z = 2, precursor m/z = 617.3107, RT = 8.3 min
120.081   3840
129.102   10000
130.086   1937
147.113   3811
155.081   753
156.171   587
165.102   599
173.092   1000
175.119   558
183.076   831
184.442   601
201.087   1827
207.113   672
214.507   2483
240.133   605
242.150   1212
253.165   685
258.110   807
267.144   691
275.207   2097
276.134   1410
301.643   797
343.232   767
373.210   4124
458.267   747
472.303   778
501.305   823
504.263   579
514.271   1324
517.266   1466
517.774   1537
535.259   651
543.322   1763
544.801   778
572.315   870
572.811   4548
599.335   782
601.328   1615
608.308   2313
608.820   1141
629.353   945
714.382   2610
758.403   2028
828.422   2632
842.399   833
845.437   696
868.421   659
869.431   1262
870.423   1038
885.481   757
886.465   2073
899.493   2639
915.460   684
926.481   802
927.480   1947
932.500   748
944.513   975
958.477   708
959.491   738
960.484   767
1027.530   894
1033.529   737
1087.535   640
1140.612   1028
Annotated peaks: 147.113 y(1) | 373.210 y(3) | 501.305 y(4) | 629.353 y(5) | 758.403 y(6) | 886.465 y(7) | 1033.529 y(8) | 517.266 y(8)(2+) | 201.087 b(2) | 958.477 b(8) | 129.102 y(1)-H2O | 130.086 y(1)-NH3 | 869.431 y(7)-NH3 | 1087.535 y(9)-NH3 | 183.076 b(2)-H2O | 535.259 b(9)-H2O(2+) | 173.092 a(2) | 608.308 precursor-H2O(2+) | 120.081 imm F
Candidates, best first:
  EAFQEQKPEK - 0.99
PTMs: none; Intensity explained: 44%; Backbone bonds with an ion: 8 of 9; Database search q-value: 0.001; Protein match: Coiled-coil domain-containing protein 88B (Ccdc88b, Q4QRL3); Location: 1463-1472; Precursor neutral mass: 1232.607 Da; Stretches of unproven order: E1-A2

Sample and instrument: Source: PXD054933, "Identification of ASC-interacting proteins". In terms of species, the sample is from Mus musculus. BMDMs primed with LPS (500 ng/mL, 4 h) then ATP (5 mM, 20 min); lysates immunoprecipitated with anti-ASC antibody; LC-MS/MS on Q Exactive HF. Proteolysis: trypsin. Instrument: Q Exactive HF (fragmentation by HCD).